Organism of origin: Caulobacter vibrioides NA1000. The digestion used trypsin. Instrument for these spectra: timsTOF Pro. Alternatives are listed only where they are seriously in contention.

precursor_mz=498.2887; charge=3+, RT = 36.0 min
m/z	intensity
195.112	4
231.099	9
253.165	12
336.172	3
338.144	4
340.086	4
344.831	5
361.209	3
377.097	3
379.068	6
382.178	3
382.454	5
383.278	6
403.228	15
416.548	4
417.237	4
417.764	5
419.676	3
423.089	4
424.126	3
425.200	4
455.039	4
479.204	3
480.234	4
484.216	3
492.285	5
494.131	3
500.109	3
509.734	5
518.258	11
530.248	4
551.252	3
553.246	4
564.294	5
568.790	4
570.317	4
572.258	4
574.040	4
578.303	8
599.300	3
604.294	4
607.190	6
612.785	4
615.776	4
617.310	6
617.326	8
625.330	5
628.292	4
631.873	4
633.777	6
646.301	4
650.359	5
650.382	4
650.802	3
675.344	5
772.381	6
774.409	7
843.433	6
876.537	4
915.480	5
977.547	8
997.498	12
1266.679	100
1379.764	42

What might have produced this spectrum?
LILRPPADVDLDR
Probability correct: 98%

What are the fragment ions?
m/z 195.11: PP internal
m/z 383.28: ILR internal
m/z 403.23: y3
m/z 492.29: prec-H2O³⁺
m/z 518.26: y4
m/z 568.79: y10-NH3²⁺
m/z 617.33: y5
m/z 625.33: y11-NH3²⁺
m/z 876.54: b8
m/z 997.50: y9
m/z 1266.68: y11
m/z 1379.76: y12

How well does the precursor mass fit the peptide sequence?
The expected m/z is 498.2876, making the error +2.2 ppm.